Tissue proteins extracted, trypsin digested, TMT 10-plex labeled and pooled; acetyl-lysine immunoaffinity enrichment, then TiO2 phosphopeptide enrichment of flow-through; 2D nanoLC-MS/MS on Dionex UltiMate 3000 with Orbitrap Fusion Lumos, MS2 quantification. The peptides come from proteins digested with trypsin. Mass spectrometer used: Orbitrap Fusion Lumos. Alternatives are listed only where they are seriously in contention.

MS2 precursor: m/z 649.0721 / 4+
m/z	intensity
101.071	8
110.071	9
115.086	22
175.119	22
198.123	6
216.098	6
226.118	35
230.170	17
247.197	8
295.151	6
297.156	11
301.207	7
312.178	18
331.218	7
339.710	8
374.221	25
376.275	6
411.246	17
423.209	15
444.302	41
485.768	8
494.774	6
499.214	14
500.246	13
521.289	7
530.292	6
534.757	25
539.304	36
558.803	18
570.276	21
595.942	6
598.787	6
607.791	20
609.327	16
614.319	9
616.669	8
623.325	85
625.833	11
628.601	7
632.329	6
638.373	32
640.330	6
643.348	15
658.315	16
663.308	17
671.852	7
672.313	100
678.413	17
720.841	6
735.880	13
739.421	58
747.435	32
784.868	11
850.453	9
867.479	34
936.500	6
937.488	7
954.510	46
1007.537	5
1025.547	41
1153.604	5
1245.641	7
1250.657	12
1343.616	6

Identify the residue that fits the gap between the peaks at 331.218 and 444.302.
The residue mass of leucine or isoleucine (L/I) is 113.084, which matches the gap of 113.084.

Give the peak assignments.
b11++ 672.31, b11-H3PO4++ 623.33, y6 739.42, y8 954.51, b2 444.30, y9 1025.55, y4 539.30, PQ internal 226.12, y7 867.48, b5-H3PO4 747.44, y5 638.37, b8-H2O++ 534.76, b5-H3PO4++ 374.22, y1 175.12, b9-H2O++ 570.28, b10++ 607.79, y2 312.18, b10-H3PO4++ 558.80, b4 678.41, tag ion 230.17, y3 411.25, b11-H2O++ 663.31, b5++ 423.21, PGSAGE internal 499.21, b7++ 500.25, b13-H3PO4++ 735.88, y11 1250.66, PQA internal 297.16, y11++ 625.83, b13++ 784.87, y7-NH3 850.45, Imm-H 110.07, b4++ 339.71, Imm-Q 101.07, b11-H3PO4 1245.64, b1 331.22, y8-NH3 937.49, b12-H3PO4++ 671.85, y8-H2O 936.50, PQ-CO internal 198.12, b9-H3PO4++ 530.29, b10-H2O++ 598.79, SQ internal 216.10, b8-H3PO4++ 494.77, y2-NH3 295.15, b11 1343.62, b12++ 720.84, y10 1153.60, y9-H2O 1007.54

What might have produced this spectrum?
1. (+229.16)-TLPHS(+79.97)PGSAGEPQASQTVQVHR (prob. 99%)

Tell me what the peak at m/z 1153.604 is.
At m/z 1153.604 the ion is y10, which denotes the last 10 residues (QASQTVQVHR), charge 1+.

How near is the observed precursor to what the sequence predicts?
From the calculated m/z, 649.0735, an error of -2.1 ppm follows.

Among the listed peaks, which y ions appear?
y1, y2, y3, y4, y5, y6, y7, y8, y9, y10 and y11.